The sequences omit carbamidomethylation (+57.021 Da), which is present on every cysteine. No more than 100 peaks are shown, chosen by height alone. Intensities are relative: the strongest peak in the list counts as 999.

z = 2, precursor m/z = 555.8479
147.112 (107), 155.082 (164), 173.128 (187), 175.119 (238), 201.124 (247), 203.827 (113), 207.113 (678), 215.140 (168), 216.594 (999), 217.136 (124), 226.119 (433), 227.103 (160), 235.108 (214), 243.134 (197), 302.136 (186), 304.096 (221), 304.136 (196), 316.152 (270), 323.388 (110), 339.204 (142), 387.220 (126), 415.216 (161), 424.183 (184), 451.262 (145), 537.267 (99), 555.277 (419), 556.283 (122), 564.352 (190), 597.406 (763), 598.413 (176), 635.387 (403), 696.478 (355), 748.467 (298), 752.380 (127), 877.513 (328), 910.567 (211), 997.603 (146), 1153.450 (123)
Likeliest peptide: LSDVVPVILR
Assignment confidence: confident, 99%
Mods: none
Monoisotopic mass: 1109.6808 Da
Mass error: +0.4 ppm
Bonds covered: 6 of 9
Organism: Bos taurus
Observed mass: 1109.681 Da
Residues the ladder does not order: P6-L9
Ions assigned:
173.128 → a2
175.119 → y1
201.124 → b2
302.136 → internal SDV
316.152 → b3
415.216 → b4
597.406 → y5
598.413 → y5 M+1
696.478 → y6
910.567 → y8
997.603 → y9

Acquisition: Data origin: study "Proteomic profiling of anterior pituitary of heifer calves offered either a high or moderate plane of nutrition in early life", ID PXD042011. The sample was sourced from Bos taurus. Sample conditions: material: anterior pituitary; time: 21 weeks of age. Proteolysis was carried out with trypsin. Peptides were fragmented with HCD and the spectra were recorded on Q Exactive HF.